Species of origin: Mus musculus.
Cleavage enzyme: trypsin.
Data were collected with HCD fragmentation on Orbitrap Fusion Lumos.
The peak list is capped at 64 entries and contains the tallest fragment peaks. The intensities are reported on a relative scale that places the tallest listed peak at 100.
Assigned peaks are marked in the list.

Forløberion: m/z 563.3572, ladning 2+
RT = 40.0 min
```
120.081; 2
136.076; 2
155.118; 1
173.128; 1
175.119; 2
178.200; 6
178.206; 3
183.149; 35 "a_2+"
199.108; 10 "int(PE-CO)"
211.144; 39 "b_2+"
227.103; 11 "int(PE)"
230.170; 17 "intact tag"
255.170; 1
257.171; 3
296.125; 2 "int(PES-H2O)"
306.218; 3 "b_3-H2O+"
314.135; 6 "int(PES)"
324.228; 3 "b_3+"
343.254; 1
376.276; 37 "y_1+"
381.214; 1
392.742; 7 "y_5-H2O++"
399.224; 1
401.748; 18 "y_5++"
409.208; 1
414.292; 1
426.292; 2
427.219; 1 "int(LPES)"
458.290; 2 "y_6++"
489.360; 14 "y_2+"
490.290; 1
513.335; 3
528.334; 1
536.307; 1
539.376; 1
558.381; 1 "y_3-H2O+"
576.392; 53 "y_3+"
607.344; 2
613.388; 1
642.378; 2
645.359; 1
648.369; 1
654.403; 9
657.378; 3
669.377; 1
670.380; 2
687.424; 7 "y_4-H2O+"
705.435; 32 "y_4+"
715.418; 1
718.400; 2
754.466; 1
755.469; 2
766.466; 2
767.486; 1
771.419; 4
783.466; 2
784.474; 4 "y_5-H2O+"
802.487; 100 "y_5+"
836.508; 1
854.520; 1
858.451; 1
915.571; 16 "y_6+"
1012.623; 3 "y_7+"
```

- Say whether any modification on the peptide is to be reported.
  Yes. Modification(s): a TMT 6/10/11-plex tag on K8.

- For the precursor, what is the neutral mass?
  A neutral mass of 1124.700 Da follows from (m/z − 1.00728) × 2.

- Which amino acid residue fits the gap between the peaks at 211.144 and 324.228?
  Delta = 113.084; match: leucine or isoleucine (L/I) (residue mass 113.084).

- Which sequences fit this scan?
  1. LPLPESLK[TMT6plex] (99%)

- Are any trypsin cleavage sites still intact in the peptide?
  The peptide contains none.

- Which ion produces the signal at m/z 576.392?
  That's y_3+ at m/z 576.392, in other words the last 3 residues (SLK), charge 1+.

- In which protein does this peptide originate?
  Protein-L-isoaspartate O-methyltransferase domain-containing protein 1 (Pcmtd1, P59913), residues 341 to 348.

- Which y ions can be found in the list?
  y1, y2, y3, y4, y5, y6 and y7.